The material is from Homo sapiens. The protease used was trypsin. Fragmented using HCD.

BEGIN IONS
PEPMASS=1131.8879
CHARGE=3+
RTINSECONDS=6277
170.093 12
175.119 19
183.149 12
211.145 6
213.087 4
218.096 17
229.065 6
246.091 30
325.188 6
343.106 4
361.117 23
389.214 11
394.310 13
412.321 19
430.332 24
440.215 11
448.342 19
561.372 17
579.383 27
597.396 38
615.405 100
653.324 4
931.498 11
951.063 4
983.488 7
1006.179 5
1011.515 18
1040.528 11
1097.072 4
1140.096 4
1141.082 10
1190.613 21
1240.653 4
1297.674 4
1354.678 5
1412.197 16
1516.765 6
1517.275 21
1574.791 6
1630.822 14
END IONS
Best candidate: NMDPLNDNVTSLLNASSDKFVADLWKDVDR as its M+1 isotope (75%); NMDPLN[Deamidated]DNVTSLLNASSDKFVADLWKDVDR (10%); something unlisted (15%)
Precursor neutral mass: 3392.642 Da (M+1 peak)
What each peak is for the first candidate: 175.12 [y1]; 389.21 [y3]; 931.50 [y7]; 983.49 [y17^2]; 1140.10 [y20^2]; 1190.61 [y21^2]; 1354.68 [y24^2]; 1516.77 [y27^2]; 1011.52 [y27^3]; 246.09 [b2]; 361.12 [b3]; 229.07 [b2-NH3]; 343.11 [b3-H2O]; 218.10 [a2]; 325.19 [int. PLN]; 440.22 [int. DPLN]; 653.32 [int. PLNDNV]; 1517.28 [y27^2 isotope]